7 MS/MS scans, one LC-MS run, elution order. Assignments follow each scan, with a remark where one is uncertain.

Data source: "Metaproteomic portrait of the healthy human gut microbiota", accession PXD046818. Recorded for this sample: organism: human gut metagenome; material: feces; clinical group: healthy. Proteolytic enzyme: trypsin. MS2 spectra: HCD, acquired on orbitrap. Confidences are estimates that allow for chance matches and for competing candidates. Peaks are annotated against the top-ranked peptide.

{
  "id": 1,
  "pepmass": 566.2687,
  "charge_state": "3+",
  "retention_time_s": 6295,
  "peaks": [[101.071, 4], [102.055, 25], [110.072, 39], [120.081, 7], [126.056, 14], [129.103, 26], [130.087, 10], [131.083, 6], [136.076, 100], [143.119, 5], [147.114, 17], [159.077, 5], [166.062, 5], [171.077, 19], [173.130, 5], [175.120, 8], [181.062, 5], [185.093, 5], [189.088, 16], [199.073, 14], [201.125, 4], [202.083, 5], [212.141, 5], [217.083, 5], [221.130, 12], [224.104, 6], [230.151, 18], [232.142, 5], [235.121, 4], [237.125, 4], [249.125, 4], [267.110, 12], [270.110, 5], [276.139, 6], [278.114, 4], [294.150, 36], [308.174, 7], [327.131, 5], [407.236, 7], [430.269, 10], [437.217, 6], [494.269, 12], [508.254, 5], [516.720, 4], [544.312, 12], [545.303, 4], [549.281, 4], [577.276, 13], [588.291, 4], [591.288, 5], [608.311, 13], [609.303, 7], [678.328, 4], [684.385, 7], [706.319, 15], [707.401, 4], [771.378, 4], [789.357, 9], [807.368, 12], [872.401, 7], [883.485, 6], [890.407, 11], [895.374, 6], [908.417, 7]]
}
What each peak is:
147.114: y1 +K
294.150: y2 +M[+15.9949]
407.236: y3 +I
494.269: y4 +S
608.311: y5 +N
771.378: y6 +Y
217.083: b2 +ES
129.103: y1-H2O
130.087: y1-NH3
230.151: y2-CH4SO
276.139: y2-H2O
430.269: y4-CH4SO
544.312: y5-CH4SO
591.288: y5-NH3
199.073: b2-H2O
270.110: b3-H2O
327.131: b4-H2O
577.276: b6-H2O
706.319: b7-H2O
807.368: b8-H2O
908.417: b9-H2O
102.055: a1
189.088: a2
131.083: internal SA-CO
159.077: internal SA
173.130: internal SI-CO
201.125: internal SI
202.083: internal NS
267.110: internal HE
278.114: internal YN
308.174: internal GIH
437.217: internal GIHE
110.072: H immonium
136.076: Y immonium
Best match: ESAGIHETTYNSIM[+15.9949]K, 0.99
PTMs: oxidation on M14

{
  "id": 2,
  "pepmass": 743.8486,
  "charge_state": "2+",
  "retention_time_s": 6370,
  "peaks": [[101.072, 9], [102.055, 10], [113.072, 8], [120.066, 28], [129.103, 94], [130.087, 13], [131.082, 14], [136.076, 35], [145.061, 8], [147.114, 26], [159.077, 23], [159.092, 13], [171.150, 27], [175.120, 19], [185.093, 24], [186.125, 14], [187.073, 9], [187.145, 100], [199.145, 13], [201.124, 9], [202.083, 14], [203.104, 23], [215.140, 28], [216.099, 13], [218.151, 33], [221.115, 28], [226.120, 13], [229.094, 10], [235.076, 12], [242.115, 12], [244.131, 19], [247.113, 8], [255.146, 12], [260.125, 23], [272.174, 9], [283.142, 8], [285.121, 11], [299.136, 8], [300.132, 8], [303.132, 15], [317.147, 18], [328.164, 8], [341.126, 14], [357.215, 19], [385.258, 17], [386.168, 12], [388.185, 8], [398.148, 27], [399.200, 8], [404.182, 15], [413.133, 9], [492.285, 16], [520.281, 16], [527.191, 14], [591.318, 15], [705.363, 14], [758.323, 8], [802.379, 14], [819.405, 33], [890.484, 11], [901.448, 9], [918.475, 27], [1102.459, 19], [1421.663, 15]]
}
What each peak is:
120.066: y1 +T
221.115: y2 +T
244.131: b2 +KD
357.215: b3 +L
520.281: b4 +Y
591.318: b5 +A
705.363: b6 +N
819.405: b7 +N
918.475: b8 +V
102.055: y1-H2O
203.104: y2-H2O
260.125: y3-H2O
317.147: y4-H2O
404.182: y5-H2O
226.120: b2-H2O
802.379: b7-NH3
901.448: b8-NH3
492.285: a4
890.484: a8
202.083: internal SGG
216.099: internal GGT
300.132: internal ANN
303.132: internal SGGT
328.164: internal NNV
399.200: internal ANNV
136.076: Y immonium
Best match: KDLYANNVM[+15.9949]SGGTT, 0.99
PTMs: oxidation on M9

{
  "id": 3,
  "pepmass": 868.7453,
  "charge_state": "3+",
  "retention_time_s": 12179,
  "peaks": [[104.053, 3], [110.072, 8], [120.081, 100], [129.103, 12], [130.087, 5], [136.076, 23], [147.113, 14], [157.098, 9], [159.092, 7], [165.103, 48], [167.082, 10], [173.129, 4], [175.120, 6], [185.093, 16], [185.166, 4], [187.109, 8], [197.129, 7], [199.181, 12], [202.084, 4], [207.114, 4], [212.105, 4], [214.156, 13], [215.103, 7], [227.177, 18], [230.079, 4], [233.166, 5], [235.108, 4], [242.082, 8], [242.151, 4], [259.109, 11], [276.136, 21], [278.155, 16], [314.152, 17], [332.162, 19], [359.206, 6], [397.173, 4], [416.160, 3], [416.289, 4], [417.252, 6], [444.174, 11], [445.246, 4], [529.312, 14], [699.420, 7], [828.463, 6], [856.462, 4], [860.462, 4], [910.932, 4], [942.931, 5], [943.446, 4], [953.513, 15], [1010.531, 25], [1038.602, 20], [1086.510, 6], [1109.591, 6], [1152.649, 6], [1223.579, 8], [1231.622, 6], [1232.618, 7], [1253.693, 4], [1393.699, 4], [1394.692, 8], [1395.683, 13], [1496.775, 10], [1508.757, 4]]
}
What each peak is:
147.113: y1 +K
278.155: y2 +M
1086.510: y9
1223.579: y10 +H
942.931: y17++
276.136: b2 +FQ
129.103: y1-H2O
130.087: y1-NH3
910.932: y17-CH4SO++
259.109: b2-NH3
242.151: internal AGI
314.152: internal PSF-H2O
332.162: internal PSF
445.246: internal PSFI
104.053: M immonium
110.072: H immonium
120.081: F immonium
136.076: Y immonium
Best match: FQPSFIGM[+15.9949]ESAGIHETTYNSIMK, 0.90
PTMs: oxidation on M8

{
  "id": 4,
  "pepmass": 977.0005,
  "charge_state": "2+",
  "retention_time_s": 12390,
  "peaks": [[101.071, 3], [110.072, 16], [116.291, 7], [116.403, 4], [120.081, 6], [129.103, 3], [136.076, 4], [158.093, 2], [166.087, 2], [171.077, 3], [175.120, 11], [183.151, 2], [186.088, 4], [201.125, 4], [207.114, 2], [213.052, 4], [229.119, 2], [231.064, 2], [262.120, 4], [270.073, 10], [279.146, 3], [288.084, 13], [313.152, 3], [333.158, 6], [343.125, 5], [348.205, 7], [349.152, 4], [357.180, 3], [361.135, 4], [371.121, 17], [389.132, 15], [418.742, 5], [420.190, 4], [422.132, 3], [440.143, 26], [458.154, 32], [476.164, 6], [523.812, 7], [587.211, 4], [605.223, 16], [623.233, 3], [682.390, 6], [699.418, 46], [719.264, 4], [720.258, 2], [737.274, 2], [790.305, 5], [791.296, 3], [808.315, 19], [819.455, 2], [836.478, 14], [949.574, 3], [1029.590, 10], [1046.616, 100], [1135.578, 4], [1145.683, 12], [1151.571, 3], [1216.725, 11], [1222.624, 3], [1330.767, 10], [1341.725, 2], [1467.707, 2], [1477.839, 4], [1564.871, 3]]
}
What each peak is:
175.120: y1 +R
699.418: y6
836.478: y7 +H
1046.616: y9 +PL
523.812: y9++
1145.683: y10 +V
1216.725: y11 +A
1330.767: y12 +N
1477.839: y13 +F
1564.871: y14 +S
231.064: b2 +[+27.9949]-DS
288.084: b3 +G
389.132: b4 +T
476.164: b5 +S
623.233: b6 +F
737.274: b7 +N
808.315: b8 +A
158.093: y1-NH3
682.390: y6-NH3
819.455: y7-NH3
1029.590: y9-NH3
213.052: b2-H2O
270.073: b3-H2O
371.121: b4-H2O
458.154: b5-H2O
605.223: b6-H2O
719.264: b7-H2O
720.258: b7-NH3
790.305: b8-H2O
361.135: a4
186.088: internal NA
201.125: internal TV
262.120: internal FN
313.152: internal PNT
333.158: internal FNA
348.205: internal PLH
349.152: internal SFN
420.190: internal SFNA
110.072: H immonium
120.081: F immonium
Best match: [+27.9949]-DSGTSFNAVPLHPNTVLR, 0.60; DS[+27.9949]GTSFNAVPLHPNTVLR, 0.25
Same sequence; the site is what is uncertain.

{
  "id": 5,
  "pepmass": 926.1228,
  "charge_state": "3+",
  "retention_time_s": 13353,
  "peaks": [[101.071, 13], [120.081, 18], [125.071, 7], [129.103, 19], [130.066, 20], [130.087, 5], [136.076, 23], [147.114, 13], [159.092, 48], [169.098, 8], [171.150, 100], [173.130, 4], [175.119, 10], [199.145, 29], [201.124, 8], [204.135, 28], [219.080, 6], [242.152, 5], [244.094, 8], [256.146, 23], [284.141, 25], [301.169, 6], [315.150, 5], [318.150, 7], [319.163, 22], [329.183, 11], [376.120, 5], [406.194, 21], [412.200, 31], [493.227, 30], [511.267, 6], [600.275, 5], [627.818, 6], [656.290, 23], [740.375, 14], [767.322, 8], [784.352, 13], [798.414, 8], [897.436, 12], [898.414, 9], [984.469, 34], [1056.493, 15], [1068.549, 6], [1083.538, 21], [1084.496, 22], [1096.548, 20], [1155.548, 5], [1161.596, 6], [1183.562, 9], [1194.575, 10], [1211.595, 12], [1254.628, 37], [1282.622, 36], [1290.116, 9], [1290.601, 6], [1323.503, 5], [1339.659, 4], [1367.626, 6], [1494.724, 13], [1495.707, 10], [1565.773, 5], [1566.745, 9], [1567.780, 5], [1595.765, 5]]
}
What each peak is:
147.114: y1 +K
204.135: y2 +G
319.163: y3 +N[+0.9840]
406.194: y4 +S
493.227: y5 +S
656.290: y6 +Y
784.352: y7 +Q
897.436: y8 +L
984.469: y9 +S
1083.538: y10 +V
1211.595: y11 +Q
1494.724: y13 +PW
199.145: b2 +VV
798.414: b8
1096.548: b11 +PNS
1282.622: b12 +W
129.103: y1-H2O
130.087: y1-NH3
767.322: y7-NH3
1194.575: y11-NH3
171.150: a2
1068.549: a11
1254.628: a12
173.130: internal SL-CO
201.124: internal SL
242.152: internal LQ
244.094: internal GGE
256.146: internal WP-CO
284.141: internal WP
329.183: internal SLQ
412.200: internal PWQ
511.267: internal PWQV
101.071: Q immonium
136.076: Y immonium
159.092: W immonium
Best match: VVGGEEARPNSWPWQVSLQYSSN[+0.9840]GK, 0.99
PTMs: deamidation on N23

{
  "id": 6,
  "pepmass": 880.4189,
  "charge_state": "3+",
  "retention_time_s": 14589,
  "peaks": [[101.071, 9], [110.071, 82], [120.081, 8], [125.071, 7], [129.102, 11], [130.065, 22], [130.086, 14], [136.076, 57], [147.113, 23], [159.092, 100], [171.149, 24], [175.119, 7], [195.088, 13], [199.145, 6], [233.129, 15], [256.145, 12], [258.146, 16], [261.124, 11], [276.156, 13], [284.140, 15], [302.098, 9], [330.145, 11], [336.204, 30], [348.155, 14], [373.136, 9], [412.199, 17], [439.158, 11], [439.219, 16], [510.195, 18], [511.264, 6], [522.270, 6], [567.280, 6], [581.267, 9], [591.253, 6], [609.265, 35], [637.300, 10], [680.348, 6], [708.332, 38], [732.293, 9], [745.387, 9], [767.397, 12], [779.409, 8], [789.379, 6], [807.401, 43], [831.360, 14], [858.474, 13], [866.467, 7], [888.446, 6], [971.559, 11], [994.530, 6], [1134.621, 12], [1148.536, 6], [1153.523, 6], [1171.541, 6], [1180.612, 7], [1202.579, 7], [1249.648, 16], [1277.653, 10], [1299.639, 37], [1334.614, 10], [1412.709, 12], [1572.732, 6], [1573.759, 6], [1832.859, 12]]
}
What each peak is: -
Best match: not identified

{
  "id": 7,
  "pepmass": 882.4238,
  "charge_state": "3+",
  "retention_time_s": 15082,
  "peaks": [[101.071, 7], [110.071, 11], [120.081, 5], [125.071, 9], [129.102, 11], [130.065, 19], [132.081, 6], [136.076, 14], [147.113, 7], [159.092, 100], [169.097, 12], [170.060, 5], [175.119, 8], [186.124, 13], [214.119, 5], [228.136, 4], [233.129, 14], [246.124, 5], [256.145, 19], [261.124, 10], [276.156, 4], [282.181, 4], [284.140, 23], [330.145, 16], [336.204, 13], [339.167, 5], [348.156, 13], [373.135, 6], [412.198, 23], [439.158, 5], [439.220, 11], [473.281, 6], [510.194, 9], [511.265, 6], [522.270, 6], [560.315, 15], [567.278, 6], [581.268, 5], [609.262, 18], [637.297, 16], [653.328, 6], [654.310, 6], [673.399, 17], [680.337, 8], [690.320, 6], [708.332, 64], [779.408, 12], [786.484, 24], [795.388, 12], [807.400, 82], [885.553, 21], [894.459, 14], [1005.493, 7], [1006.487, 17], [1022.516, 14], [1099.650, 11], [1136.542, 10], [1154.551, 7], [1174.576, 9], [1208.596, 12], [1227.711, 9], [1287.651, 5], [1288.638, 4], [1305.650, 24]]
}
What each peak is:
147.113: y1 +K
276.156: y2 +E
439.220: y3 +Y
567.278: y4 +Q
284.140: y4++
795.388: y6 +S[+27.9949]L
894.459: y7 +V
1022.516: y8 +Q
1208.596: y9 +W
1305.650: y10 +P
653.328: y10++
336.204: b3 +VVH
522.270: b5 +GE
637.297: b6 +D
708.332: b7 +A
807.400: b8 +V
1154.551: b11 +PYS
129.102: y1-H2O
1005.493: y8-NH3
690.320: b7-H2O
1136.542: b11-H2O
680.337: a7
779.408: a8
228.136: internal QV
233.129: internal PY-CO
261.124: internal PY
330.145: internal PYS-H2O
348.156: internal PYS
373.135: internal GEDA
412.198: internal PWQ
439.158: internal HGED
511.265: internal PWQV
101.071: Q immonium
110.071: H immonium
136.076: Y immonium
159.092: W immonium
Best match: VVHGEDAVPYSWPWQVS[+27.9949]LQYEK, 0.90
PTMs: formylation on S17